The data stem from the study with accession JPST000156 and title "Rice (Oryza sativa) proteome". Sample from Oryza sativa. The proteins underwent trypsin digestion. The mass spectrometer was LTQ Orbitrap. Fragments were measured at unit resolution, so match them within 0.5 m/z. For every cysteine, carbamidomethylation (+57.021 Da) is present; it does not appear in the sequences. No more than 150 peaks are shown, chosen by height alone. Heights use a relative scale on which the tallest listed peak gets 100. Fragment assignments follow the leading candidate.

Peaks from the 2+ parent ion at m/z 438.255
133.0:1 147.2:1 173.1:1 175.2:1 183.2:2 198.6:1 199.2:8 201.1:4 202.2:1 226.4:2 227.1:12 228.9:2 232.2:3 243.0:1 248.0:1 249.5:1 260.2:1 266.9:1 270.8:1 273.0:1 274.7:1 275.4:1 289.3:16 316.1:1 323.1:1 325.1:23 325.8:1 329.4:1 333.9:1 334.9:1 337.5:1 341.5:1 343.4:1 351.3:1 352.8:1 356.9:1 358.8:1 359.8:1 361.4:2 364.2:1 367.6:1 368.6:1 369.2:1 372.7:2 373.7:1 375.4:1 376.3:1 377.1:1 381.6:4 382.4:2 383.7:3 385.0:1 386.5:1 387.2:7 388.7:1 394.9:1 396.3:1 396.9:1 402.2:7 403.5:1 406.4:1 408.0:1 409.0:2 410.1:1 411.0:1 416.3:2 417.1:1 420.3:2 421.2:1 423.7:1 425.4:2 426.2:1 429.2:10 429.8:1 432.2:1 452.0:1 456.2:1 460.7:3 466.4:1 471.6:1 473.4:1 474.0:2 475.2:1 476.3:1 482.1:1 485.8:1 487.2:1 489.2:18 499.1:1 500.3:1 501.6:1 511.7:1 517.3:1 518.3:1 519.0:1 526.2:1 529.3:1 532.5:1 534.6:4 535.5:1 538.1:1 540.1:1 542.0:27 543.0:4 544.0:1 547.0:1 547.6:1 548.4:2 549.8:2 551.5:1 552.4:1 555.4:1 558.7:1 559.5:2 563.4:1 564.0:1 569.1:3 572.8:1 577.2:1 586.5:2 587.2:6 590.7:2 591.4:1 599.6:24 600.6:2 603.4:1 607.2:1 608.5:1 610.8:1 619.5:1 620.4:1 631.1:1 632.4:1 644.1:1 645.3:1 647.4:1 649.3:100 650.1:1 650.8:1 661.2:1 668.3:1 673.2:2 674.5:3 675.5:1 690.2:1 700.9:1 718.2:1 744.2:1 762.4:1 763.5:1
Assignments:
199.2 a2
227.1 b2
232.2 y2
289.3 y3
325.1 y6(2+)
381.6 y7(2+)
387.2 b3
402.2 y4
429.2 precursor-18(2+)
489.2 y5
587.2 b5
649.3 y6
First choice: LLCSLGGR, almost certain, 99%
PTMs: only the fixed ones | Molecular formula: C36H66N12O11S | Explained intensity: 53% | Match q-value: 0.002